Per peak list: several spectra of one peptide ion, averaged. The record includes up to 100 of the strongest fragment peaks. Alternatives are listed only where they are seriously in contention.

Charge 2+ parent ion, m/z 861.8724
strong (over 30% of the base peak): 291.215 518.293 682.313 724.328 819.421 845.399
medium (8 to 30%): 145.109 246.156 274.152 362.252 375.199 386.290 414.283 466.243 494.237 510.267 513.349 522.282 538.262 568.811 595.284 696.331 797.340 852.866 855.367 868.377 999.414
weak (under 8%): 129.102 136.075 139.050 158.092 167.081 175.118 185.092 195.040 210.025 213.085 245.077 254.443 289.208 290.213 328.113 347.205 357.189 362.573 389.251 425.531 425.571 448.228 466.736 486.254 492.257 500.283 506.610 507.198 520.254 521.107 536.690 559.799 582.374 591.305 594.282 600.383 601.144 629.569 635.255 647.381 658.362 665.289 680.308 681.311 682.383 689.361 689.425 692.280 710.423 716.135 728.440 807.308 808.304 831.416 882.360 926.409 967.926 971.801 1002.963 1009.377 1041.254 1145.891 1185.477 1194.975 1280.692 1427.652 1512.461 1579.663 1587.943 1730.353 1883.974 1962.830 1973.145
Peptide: [iTRAQ4plex]-ETYGEMADC[Carbamidomethyl]C[Carbamidomethyl]AK[iTRAQ4plex] (99%)
Chemical formula: C64[13C]6H111N17[15N]2O25S3
Intensity explained: 47%
Bond coverage: 11 of 11
Residues the ladder does not order: none
Fragment ions: 682.313 y4, 724.328 b5, 291.215 y1, 868.377 y6, 797.340 y5, 362.252 y2, 595.284 b4, 510.267 a3, 522.282 y3, 375.199 b2, 145.109 whole tag, 852.866 parent-H2O++, 999.414 y7, 855.367 b6, 538.262 b3, 696.331 a5, 246.156 a1, 274.152 b1, 520.254 b3-H2O, 665.289 y4-NH3, 136.075 Imm-Y, 926.409 b7, 1185.477 y9, 357.189 b2-H2O, 347.205 a2

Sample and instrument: Origin (species): Plasmodium falciparum. The fragmentation method was HCD.